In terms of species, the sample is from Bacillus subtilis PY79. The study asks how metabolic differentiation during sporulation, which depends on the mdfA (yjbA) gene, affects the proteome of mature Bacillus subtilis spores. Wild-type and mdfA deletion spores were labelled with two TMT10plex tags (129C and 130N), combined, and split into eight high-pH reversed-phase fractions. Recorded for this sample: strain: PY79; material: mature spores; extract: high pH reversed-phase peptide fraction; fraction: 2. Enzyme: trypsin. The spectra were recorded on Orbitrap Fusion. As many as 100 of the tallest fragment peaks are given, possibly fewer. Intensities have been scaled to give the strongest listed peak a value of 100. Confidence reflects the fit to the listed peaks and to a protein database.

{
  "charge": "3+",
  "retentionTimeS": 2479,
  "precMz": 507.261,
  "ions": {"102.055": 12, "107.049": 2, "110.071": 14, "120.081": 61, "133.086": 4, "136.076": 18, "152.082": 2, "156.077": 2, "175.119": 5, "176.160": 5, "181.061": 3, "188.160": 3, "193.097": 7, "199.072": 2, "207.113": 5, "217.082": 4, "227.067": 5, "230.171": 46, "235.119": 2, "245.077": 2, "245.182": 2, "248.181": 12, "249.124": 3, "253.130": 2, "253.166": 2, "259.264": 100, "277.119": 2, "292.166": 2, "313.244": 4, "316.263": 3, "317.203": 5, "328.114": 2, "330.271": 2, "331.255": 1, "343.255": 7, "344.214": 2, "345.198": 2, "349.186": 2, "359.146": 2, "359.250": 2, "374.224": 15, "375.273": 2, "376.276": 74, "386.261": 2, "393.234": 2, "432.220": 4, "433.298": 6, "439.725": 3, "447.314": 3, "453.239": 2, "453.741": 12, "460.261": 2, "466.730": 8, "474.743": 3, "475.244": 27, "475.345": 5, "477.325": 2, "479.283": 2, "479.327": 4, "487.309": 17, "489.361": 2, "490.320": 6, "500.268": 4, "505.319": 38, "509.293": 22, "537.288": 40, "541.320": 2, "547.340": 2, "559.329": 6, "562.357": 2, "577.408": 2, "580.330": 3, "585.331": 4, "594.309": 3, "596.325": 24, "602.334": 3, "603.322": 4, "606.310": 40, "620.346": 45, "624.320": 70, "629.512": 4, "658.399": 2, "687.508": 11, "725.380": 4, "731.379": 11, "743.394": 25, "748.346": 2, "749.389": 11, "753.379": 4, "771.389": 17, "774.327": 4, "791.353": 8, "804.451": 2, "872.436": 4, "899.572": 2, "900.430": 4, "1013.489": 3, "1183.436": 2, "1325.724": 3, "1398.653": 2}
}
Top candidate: (+229.16)-SGYSFEN(+0.98)EK(+229.16)
Reliability: 99%
Mods: a TMT 6/10/11-plex tag on the N-terminus, deamidation on N7 and a TMT 6/10/11-plex tag on K9; Explained intensity: 63%; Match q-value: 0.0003; Precursor neutral mass: 1518.761 Da
Assignments:
376.276 → y1
505.319 → y2
253.166 → y2^2+
620.346 → y3
749.389 → y4
317.203 → b1
374.224 → b2
537.288 → b3
624.320 → b4
771.389 → b5
900.430 → b6
359.250 → y1-NH3
487.309 → y2-H2O
602.334 → y3-H2O
603.322 → y3-NH3
731.379 → y4-H2O
439.725 → y5-H2O^2+
606.310 → b4-H2O
753.379 → b5-H2O
509.293 → a3
596.325 → a4
743.394 → a5
872.436 → a6
217.082 → internal EN(+0.98)-CO
227.067 → internal EN(+0.98)-H2O
245.077 → internal EN(+0.98)
249.124 → internal FE-CO
277.119 → internal FE
102.055 → imm(E)
120.081 → imm(F)
136.076 → imm(Y)
230.171 → tag ion